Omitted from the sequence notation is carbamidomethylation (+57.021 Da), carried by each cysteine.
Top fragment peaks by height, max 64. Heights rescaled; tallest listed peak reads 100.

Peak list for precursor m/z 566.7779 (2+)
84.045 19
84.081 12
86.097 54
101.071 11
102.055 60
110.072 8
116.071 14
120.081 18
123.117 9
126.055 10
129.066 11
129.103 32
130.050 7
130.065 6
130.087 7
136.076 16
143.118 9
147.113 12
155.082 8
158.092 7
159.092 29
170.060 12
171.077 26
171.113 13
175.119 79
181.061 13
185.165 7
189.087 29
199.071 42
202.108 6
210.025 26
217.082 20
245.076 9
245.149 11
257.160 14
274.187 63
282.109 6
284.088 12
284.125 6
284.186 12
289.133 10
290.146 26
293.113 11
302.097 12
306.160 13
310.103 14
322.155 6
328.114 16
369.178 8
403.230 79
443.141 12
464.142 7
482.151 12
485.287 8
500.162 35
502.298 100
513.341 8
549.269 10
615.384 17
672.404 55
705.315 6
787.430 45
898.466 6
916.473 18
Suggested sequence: ESEDGLVLDR (prob. 0.99)
Modifications: none
Chemical formula: C46H77N13O20
Mass error: +0.4 ppm
Share of listed intensity explained: 59%
Order not shown by the fragments: E1-S2
Annotated peaks: y1 at 175.12, y2 at 290.15, y3 at 403.23, y4 at 502.30, y5 at 615.38, y6 at 672.40, y7 at 787.43, y8 at 916.47, b2 at 217.08, y1-NH3 at 158.09, y8-H2O at 898.47, b2-H2O at 199.07, b3-H2O at 328.11, b4-H2O at 443.14, b5-H2O at 500.16, a1 at 102.06, a2 at 189.09, int(GL-CO) at 143.12, int(GL) at 171.11, int(ED) at 245.08, int(EDG-H2O) at 284.09, int(EDG) at 302.10, imm E-H2O at 84.05, imm L/I at 86.10

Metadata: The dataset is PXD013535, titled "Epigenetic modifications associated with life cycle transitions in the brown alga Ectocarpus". Sample organism: Ectocarpus siliculosus. Sample details: strain: Ec32; material: histones from isolated nuclei; extract: acid-extracted histones, SDS-PAGE gel band, protease digest. Proteolysis: trypsin. Spectra from Q Exactive HF-X, fragmentation method HCD.